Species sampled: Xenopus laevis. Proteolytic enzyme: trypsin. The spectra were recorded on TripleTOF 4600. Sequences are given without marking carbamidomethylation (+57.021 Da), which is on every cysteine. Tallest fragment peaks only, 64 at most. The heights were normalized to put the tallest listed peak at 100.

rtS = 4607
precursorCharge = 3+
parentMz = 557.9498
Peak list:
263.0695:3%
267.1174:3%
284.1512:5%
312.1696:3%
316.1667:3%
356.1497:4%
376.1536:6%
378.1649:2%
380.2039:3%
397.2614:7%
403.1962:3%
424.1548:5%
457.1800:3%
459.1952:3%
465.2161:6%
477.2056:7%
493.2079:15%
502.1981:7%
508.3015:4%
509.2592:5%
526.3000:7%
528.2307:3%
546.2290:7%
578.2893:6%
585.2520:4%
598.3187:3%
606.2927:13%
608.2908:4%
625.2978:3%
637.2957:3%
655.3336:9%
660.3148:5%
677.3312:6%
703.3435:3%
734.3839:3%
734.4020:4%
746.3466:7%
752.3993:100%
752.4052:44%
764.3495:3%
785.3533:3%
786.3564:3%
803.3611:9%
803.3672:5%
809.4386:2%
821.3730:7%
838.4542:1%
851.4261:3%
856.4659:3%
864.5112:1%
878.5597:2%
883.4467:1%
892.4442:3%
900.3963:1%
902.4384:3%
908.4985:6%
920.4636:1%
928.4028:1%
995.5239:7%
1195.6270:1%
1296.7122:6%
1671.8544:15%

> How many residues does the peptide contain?
A total of 15 residues.

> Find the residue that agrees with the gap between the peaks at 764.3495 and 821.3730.
Subtraction gives 57.0235, which matches the residue mass of glycine (G) (57.0215).

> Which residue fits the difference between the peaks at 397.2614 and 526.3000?
A difference of 129.0386 is observed; it matches glutamate (E), residue mass 129.0426.

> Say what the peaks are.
[(752.3993, "y(6)"), (493.2079, "internal PEEH"), (606.2927, "internal PEEHI"), (655.3336, "y(5)"), (803.3611, "b(8)-H2O"), (995.5239, "y(9)"), (477.2056, "b(4)"), (397.2614, "y(3)"), (546.2290, "b(5)-H2O"), (526.3000, "y(4)"), (746.3466, "b(7)-H2O"), (821.3730, "b(8)"), (376.1536, "b(3)"), (908.4985, "y(8)"), (734.3839, "y(6)-H2O"), (263.0695, "b(2)"), (459.1952, "b(4)-H2O"), (764.3495, "b(7)"), (902.4384, "b(9)-H2O"), (598.3187, "y(11) 2+"), (1195.6270, "y(11)")]

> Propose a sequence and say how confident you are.
M(ox)DITSISGVPEEHIK
Posterior probability: 0.99